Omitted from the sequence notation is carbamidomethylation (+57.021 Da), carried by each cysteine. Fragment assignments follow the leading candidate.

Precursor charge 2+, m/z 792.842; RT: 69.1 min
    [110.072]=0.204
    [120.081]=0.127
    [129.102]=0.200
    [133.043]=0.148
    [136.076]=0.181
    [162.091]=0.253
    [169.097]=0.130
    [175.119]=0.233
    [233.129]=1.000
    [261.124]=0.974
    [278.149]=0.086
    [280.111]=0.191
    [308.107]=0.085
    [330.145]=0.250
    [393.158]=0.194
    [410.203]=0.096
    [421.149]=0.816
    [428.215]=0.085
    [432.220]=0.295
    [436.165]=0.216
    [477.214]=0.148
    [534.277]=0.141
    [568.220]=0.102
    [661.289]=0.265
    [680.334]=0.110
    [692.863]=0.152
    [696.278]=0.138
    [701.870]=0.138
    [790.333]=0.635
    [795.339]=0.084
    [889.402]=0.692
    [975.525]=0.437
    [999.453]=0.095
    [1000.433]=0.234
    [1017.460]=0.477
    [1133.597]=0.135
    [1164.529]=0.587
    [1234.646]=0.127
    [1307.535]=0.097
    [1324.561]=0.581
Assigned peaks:
  175.119 y1 +R
  432.220 y3 +QE
  661.289 y5 +ND
  790.333 y6 +E
  889.402 y7 +V
  1017.460 y8 +Q
  1164.529 y9 +F
  1324.561 y10 +C
  261.124 b2 +[+26.0157]-YA
  421.149 b3 +C
  568.220 b4 +F
  696.278 b5 +Q
  999.453 y8-H2O
  1000.433 y8-NH3
  1307.535 y10-NH3
  162.091 a1
  233.129 a2
  393.158 a3
  280.111 int(CF-CO)
  308.107 int(CF)
  436.165 int(CFQ)
  120.081 imm. F
  133.043 imm. C(cam)
  136.076 imm. Y
Peptide: [+26.0157]-YACFQVENDQER 0.85 / another sequence or form 0.15
PTMs: an acetaldehyde adduct on the N-terminus; Theoretical neutral mass: 1583.6675 Da; Matched intensity: 77%; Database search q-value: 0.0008; Organism: Mus musculus; Observed mass: 1583.669 Da; Residues the ladder does not order: Y1-A2, N8-D9, Q10-E11

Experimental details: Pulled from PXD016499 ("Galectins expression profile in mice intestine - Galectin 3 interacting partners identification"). Organism(s): Mus musculus. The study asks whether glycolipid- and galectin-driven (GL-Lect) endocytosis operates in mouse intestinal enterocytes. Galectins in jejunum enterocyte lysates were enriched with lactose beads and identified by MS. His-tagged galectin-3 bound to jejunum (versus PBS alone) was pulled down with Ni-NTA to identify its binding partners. Sample conditions: strain: C57BL/6; material: jejunum enterocytes. The sample was digested using trypsin. For these spectra the fragmentation method was HCD.